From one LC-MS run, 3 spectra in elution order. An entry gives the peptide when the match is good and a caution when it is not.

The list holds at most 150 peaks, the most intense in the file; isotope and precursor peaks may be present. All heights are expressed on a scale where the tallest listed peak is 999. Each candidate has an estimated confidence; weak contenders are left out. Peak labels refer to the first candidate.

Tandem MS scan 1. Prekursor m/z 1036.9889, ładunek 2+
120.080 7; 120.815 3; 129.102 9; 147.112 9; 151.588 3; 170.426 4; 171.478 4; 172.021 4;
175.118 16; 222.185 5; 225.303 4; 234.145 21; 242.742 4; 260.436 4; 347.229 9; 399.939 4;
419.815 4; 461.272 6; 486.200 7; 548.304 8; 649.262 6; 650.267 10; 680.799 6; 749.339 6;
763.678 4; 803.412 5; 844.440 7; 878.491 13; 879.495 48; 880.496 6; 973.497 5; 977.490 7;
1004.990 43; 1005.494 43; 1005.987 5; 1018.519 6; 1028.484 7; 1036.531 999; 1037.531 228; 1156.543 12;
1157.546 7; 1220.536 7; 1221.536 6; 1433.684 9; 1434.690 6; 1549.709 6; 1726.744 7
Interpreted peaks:
m/z 120.080: Imm-F
m/z 129.102: y1-H2O
m/z 147.112: y1
m/z 234.145: y2
m/z 347.229: y3
m/z 461.272: y4
m/z 548.304: y5
m/z 680.799: b12-H2O++
m/z 844.440: b7
m/z 1004.990: prec-CH4SO++
m/z 1005.494: prec-CH4SO++ isotope
m/z 1005.987: prec-CH4SO++ 2nd isotope
m/z 1028.484: prec-NH3++
m/z 1156.543: b10-CH4SO
m/z 1157.546: b10-CH4SO isotope
m/z 1220.536: b10
m/z 1221.536: b10 isotope
m/z 1726.744: b15
Possible identities:
1. MTNIDRLM[Oxidation]NDGTFSNLSK, 70%
2. M[Oxidation]TNIDRLMNDGTFSNLSK, 20%

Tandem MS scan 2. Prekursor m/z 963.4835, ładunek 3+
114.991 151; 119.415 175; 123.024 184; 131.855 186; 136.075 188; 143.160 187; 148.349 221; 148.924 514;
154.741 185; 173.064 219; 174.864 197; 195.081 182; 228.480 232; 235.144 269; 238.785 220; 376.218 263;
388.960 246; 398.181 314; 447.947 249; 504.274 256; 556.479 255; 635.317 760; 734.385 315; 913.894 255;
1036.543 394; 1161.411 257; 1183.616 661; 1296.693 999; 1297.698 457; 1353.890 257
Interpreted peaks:
m/z 136.075: Imm-Y
m/z 235.144: a2
m/z 376.218: y3
m/z 398.181: int(PWN)
m/z 504.274: y4
m/z 635.317: y5
m/z 734.385: y6
m/z 1036.543: b9
m/z 1183.616: b10
m/z 1296.693: b11
m/z 1297.698: b11 isotope
Possible identities:
1. YVEPSHPILFLPWNADQFVMQTQK, 90%
Cleavages seen: 7 of 23

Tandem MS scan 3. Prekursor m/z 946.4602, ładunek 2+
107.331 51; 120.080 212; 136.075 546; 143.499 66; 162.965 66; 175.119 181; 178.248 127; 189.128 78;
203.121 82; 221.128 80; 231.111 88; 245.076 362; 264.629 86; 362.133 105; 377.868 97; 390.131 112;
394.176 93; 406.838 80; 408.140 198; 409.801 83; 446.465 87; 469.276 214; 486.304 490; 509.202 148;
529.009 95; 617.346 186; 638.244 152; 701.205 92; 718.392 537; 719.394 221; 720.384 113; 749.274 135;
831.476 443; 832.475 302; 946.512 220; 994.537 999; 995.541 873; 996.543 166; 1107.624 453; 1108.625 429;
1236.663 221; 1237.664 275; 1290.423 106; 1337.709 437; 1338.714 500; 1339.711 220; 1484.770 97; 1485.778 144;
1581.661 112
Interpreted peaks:
m/z 120.080: Imm-F
m/z 136.075: Imm-Y
m/z 175.119: y1
m/z 245.076: b2
m/z 390.131: b3-H2O
m/z 408.140: b3
m/z 469.276: y4-NH3
m/z 486.304: y4
m/z 617.346: y5
m/z 638.244: b5-H2O
m/z 718.392: y6
m/z 719.394: y6 isotope
m/z 831.476: y7
m/z 832.475: y7 isotope
m/z 994.537: y8
m/z 995.541: y8 isotope
m/z 996.543: y8 2nd isotope
m/z 1107.624: y9
m/z 1108.625: y9 isotope
m/z 1236.663: y10
m/z 1237.664: y10 isotope
m/z 1337.709: y11
m/z 1338.714: y11 isotope
m/z 1339.711: y11 2nd isotope
m/z 1484.770: y12
m/z 1485.778: y12 isotope
Possible identities:
1. EDYFTEIYITMPTLR, 99%
Cleavages seen: 11 of 14

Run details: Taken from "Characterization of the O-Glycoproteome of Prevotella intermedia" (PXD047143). The sample under study is from Prevotella intermedia ATCC 25611 = DSM 20706. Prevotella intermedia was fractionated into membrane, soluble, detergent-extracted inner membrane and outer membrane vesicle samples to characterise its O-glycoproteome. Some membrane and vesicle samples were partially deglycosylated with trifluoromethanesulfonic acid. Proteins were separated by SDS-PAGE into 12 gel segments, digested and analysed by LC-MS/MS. Sample conditions: strain: ATCC 25611. Cleavage enzyme: trypsin. Instrument of acquisition: Orbitrap Fusion Lumos.